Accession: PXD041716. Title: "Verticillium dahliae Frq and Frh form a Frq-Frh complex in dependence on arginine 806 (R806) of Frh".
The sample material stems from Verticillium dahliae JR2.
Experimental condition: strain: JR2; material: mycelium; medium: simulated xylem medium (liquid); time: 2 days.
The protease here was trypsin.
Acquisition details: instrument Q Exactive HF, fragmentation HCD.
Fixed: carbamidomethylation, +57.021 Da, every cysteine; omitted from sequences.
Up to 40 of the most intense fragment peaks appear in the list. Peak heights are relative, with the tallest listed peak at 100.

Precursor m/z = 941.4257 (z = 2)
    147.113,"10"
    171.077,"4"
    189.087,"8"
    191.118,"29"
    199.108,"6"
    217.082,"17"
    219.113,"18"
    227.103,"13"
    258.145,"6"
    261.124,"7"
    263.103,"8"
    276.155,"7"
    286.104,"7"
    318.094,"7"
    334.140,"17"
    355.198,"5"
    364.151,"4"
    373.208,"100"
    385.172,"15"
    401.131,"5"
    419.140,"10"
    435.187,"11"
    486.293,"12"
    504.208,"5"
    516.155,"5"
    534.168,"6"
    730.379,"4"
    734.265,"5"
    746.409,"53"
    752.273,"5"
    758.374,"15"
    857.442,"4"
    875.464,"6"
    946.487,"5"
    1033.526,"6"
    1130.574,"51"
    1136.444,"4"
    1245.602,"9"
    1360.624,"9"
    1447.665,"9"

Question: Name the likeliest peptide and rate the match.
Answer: AFDTSDDPSAEPYLPEK (confidence 99%)

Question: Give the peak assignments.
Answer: 147.11 -> y1 +K, 276.16 -> y2 +E, 373.21 -> y3 +P, 486.29 -> y4 +L, 746.41 -> y6 +PY, 946.49 -> y8 +AE, 1033.53 -> y9 +S, 1130.57 -> y10 +P, 1245.60 -> y11 +D, 1360.62 -> y12 +D, 1447.67 -> y13 +S, 219.11 -> b2 +AF, 334.14 -> b3 +D, 435.19 -> b4 +T, 752.27 -> b7 +SDD, 1136.44 -> b11, 258.15 -> y2-H2O, 355.20 -> y3-H2O, 857.44 -> y7-H2O, 504.21 -> b5-H2O, 734.27 -> b7-H2O, 191.12 -> a2, 171.08 -> int. TS-H2O, 189.09 -> int. TS, 199.11 -> int. EP-CO, 217.08 -> int. DT, 227.10 -> int. EP, 261.12 -> int. PY, 263.10 -> int. FD, 318.09 -> int. SDD, 364.15 -> int. FDT, 385.17 -> int. PSAE, 419.14 -> int. DTSD

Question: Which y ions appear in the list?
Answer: y1, y2, y3, y4, y6, y8, y9, y10, y11, y12 and y13.